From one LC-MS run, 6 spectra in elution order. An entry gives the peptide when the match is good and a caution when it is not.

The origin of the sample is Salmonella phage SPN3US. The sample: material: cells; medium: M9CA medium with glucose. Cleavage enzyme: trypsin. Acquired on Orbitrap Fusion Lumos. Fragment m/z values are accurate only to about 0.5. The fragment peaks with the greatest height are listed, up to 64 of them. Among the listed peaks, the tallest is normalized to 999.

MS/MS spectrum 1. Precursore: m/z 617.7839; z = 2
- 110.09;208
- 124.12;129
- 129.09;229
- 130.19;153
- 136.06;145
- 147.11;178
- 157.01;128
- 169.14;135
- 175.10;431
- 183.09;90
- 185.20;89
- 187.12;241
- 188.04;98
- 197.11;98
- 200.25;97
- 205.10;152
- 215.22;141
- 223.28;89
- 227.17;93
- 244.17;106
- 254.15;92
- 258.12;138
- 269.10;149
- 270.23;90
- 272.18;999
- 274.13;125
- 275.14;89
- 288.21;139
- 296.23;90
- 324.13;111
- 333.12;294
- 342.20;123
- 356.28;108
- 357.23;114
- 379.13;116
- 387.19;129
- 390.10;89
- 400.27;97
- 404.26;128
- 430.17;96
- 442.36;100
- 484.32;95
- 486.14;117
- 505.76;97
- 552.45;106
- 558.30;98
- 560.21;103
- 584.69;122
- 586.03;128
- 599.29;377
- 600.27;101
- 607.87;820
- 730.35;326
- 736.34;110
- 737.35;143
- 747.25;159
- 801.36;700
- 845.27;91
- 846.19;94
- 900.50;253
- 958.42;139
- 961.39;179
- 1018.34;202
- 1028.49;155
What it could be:
* LTGDVMNDDPR as its M+2 isotope (0.99)
Mods: none
Formula: C49H81N15O20S
Calculated mass: 1231.5503 Da
Precursor neutral mass: 1233.553 Da (M+2 peak)
Residues the ladder does not order: G3-V5, M6-P10
Annotation: 175.10 y1 | 747.25 y6 | 1018.34 y9 | 560.21 y10^2 | 215.22 b2 | 197.11 b2-H2O | 599.29 b6-H2O | 187.12 a2 | 244.17 a3 | 254.15 b3-H2O or y2-H2O | 272.18 y2 or b3 | 387.19 b4 or y3 | 961.39 y8 or b9 | 607.87 precursor-H2O^2 | 600.27 b6-H2O+i

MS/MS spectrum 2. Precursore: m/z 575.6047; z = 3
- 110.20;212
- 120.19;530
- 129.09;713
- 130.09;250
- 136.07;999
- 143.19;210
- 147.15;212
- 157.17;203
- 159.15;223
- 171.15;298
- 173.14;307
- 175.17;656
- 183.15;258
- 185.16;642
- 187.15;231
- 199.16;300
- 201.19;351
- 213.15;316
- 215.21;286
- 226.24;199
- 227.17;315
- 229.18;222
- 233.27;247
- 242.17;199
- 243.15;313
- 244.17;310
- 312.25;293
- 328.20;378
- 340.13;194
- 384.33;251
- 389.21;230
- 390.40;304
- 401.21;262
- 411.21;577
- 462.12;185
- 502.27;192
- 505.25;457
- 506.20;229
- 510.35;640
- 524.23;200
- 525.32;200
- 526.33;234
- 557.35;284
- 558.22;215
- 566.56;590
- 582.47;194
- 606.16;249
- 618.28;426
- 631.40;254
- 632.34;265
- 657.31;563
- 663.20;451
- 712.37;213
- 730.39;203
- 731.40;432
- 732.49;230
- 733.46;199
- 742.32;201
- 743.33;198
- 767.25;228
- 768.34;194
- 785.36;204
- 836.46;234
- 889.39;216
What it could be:
* (+26)-VSDYDGYNQFVVHR (0.85)
* something else (0.15)
Mods: an acetaldehyde adduct on the N-terminus
Calculated mass: 1723.7954 Da
Error: -1.8 ppm
Precursor neutral mass: 1723.792 Da
Residues the ladder does not order: V1-S2, D5-G6, Y7-N8
Annotation: 175.17 y1 | 312.25 y2 | 411.21 y3 | 510.35 y4 | 657.31 y5 | 785.36 y6 | 618.28 y10^2 | 505.25 y12^3 | 213.15 b2 | 328.20 b3 | 663.20 b6 | 157.17 y1-H2O | 185.16 a2 | 110.20 immonium H | 120.19 immonium F | 136.07 immonium Y

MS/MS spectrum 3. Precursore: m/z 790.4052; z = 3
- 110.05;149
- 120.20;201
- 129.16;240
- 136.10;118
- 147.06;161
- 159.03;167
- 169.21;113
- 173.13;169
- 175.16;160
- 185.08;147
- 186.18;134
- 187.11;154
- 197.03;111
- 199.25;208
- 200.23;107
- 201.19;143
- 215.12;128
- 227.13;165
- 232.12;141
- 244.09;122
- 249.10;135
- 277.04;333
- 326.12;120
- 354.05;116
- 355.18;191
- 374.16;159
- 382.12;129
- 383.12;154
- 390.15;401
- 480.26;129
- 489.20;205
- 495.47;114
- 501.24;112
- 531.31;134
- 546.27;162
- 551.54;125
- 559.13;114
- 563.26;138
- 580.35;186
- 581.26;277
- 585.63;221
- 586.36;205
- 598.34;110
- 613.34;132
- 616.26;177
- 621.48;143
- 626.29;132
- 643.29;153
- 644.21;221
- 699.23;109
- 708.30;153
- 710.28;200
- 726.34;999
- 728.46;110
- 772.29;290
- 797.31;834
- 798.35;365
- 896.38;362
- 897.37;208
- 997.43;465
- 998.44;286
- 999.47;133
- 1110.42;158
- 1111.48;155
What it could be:
* M(ox)ELVLK(cam)DAQSALTVSETTFGR (0.65)
* something else (0.35)
Precursor neutral mass: 2368.194 Da
Annotation: 175.16 y1 | 232.12 y2 | 480.26 y4 | 581.26 y5 | 710.28 y6 | 797.31 y7 | 896.38 y8 | 997.43 y9 | 277.04 b2 | 390.15 b3 | 489.20 b4 | 563.26 y5-H2O | 728.46 b13-H2O^2 | 249.10 a2 | 798.35 y7+i | 897.37 y8+i | 998.44 y9+i

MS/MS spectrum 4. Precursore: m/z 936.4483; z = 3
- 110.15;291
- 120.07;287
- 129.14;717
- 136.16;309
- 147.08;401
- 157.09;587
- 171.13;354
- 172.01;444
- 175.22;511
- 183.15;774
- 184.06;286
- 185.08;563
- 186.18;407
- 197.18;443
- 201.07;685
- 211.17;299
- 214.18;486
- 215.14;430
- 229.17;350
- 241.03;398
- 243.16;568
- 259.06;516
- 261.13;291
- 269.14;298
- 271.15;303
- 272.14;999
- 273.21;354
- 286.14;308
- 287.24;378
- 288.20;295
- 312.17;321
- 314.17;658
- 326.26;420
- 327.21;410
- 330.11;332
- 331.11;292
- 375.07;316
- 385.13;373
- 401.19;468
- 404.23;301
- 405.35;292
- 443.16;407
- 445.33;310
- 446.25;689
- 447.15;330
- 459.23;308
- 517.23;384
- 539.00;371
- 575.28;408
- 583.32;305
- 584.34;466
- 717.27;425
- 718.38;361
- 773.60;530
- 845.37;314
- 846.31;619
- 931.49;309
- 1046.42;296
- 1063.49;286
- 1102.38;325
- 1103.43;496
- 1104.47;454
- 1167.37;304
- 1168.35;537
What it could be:
* RMIVTGMSEPNAM(ox)LQDDALAEGERR as its M+1 isotope (0.50)
* RMIVTGM(ox)SEPNAMLQDDALAEGERR as its M+1 isotope (0.40)
Precursor neutral mass: 2806.323 Da (M+1 peak)
Annotation, taking the likeliest candidate: 175.22 y1 | 517.23 y4 | 717.27 y6 | 1103.43 y20^2 | 401.19 b3 | 201.07 b3^2 | 1102.38 b10 | 157.09 y1-H2O | 129.14 a1

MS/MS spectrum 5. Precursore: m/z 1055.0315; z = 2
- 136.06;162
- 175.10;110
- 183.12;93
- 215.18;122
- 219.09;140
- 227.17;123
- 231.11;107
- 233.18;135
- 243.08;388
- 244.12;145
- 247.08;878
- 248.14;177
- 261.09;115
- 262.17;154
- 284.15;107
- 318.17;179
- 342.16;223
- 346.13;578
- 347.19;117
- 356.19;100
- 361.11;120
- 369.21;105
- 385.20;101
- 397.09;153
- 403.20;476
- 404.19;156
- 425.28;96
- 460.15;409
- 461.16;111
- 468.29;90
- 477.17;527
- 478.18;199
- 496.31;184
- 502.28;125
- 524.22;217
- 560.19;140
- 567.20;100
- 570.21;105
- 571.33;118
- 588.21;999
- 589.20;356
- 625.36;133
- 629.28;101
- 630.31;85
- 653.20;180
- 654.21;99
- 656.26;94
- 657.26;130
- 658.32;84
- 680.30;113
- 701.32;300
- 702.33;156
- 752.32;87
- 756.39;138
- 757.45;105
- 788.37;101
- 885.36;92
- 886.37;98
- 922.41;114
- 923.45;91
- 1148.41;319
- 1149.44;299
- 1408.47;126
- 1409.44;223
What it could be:
* (+26)-YGVGGQLPYPEGLVEYVDK (0.90)
Mods: an acetaldehyde adduct on the N-terminus
Calculated mass: 2108.0466 Da
Error: +0.9 ppm
Source protein: Uncharacterized protein (SPN3US_0026, G5DEB9)
Precursor neutral mass: 2108.048 Da
Residues the ladder does not order: Y1-G2, P10-E11, G12-L13, D18-K19
Annotation: 262.17 y2 | 361.11 y3 | 524.22 y4 | 653.20 y5 | 752.32 y6 | 922.41 y8 | 1148.41 y10 | 656.26 y11^2 | 247.08 b2 | 346.13 b3 | 403.20 b4 | 460.15 b5 | 588.21 b6 | 701.32 b7 | 385.20 b4-H2O | 570.21 b6-H2O | 219.09 a2 | 318.17 a3 | 560.19 a6 | 136.06 immonium Y | 404.19 b4+i | 461.16 b5+i | 589.20 b6+i | 654.21 y5+i | 702.33 b7+i

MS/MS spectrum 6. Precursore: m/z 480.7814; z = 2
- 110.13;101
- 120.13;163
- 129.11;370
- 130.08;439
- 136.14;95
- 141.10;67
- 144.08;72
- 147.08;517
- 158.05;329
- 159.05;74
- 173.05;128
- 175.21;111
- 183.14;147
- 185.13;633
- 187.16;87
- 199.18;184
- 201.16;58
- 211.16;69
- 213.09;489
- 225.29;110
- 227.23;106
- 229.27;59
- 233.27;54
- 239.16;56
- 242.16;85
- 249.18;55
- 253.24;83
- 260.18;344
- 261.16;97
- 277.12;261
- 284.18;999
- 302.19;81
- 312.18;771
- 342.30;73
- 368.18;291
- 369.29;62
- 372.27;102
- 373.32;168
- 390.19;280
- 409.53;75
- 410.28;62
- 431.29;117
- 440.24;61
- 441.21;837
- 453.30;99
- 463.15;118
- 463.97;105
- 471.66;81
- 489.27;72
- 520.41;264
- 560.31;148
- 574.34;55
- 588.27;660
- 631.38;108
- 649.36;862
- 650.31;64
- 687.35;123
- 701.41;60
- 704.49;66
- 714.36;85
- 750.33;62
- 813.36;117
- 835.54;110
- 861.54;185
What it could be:
* (+26)-VWEFLLK (0.85)
* something else (0.15)
Mods: an acetaldehyde adduct on the N-terminus
Calculated mass: 959.5480 Da
Error: +0.2 ppm
Source protein: Putative virion structural protein 2 (SPN3US_0048, G5DEE1)
Precursor neutral mass: 959.548 Da
Residues the ladder does not order: none
Annotation: 147.08 y1 | 260.18 y2 | 373.32 y3 | 520.41 y4 | 649.36 y5 | 835.54 y6 | 312.18 b2 | 441.21 b3 | 588.27 b4 | 701.41 b5 | 129.11 y1-H2O | 130.08 y1-NH3 | 242.16 y2-H2O | 631.38 y5-H2O | 284.18 a2 | 560.31 a4 | 471.66 precursor-H2O^2 | 120.13 immonium F | 650.31 y5+i